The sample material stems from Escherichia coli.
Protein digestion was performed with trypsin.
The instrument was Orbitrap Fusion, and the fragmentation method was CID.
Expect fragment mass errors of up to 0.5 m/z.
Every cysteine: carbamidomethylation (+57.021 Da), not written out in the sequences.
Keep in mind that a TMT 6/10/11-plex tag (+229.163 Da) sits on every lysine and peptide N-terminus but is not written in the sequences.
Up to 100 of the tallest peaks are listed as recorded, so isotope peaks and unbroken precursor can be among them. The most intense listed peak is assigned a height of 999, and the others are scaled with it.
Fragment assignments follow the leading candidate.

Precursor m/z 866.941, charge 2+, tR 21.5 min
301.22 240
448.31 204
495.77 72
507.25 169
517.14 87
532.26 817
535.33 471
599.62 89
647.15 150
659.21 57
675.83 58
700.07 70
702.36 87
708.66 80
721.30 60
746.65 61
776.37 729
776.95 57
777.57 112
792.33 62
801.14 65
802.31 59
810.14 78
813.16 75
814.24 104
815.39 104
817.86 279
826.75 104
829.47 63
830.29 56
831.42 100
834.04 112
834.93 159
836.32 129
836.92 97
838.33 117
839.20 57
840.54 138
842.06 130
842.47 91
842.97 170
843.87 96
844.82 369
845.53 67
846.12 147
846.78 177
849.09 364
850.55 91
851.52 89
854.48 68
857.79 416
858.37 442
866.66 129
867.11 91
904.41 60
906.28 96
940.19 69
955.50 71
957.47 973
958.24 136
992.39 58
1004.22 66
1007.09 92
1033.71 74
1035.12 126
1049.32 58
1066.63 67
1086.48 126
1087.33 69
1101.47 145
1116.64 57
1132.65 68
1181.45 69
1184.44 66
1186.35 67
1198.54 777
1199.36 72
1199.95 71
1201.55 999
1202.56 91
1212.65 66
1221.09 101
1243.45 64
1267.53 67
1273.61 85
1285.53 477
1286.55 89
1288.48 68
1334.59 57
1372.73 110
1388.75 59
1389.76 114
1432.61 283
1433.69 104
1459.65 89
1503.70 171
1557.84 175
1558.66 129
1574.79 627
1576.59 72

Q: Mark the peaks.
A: 301.22 b(1) | 448.31 b(2) | 507.25 a(3) | 532.26 y(5) | 535.33 b(3) | 647.15 y(6) | 776.37 y(7) | 842.47 b(6) | 858.37 parent-H2O++ | 957.47 b(7) | 1086.48 b(8) | 1087.33 b(8) M+1 | 1101.47 y(10) | 1181.45 y(11)-NH3 | 1198.54 y(11) | 1199.36 y(11) M+1 | 1201.55 b(9) | 1202.56 b(9) M+1 | 1267.53 y(12)-H2O | 1285.53 y(12) | 1286.55 y(12) M+1 | 1372.73 b(11) | 1432.61 y(13) | 1433.69 y(13) M+1 | 1459.65 b(12)

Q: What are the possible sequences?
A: AFSPPLDEDGNSVR (prob. 0.99)